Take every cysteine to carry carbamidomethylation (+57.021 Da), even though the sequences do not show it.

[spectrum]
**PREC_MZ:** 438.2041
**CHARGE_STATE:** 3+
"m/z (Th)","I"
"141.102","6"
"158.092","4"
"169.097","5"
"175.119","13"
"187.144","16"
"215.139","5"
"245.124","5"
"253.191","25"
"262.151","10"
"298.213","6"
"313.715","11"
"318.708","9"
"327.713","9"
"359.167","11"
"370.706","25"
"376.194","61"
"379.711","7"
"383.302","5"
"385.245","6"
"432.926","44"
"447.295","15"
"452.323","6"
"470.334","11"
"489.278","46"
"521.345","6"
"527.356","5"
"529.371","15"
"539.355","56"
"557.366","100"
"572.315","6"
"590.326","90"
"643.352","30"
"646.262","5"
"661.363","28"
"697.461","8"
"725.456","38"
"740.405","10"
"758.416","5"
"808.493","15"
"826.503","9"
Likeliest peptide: ATFAYISN(deam)CHK
How sure: 30%
Measured neutral mass: 1311.590 Da
Ion assignments:
| m/z | ion |
|---|---|
| 646.26 | y5 |

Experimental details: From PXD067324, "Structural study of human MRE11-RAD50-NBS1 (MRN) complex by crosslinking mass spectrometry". Organism: Homo sapiens. Experimental condition: material: purified recombinant MRN complex with ATM and DNA; strain: Expi293F (expression host); treatment: BS3 crosslinking with 80 bp dsDNA, ATP and ATM; extract: in-gel trypsin digest. The digesting enzyme was trypsin. Instrument used: Orbitrap Exploris 480. Fragments with a clear isotope pattern were recalculated as singly charged ions.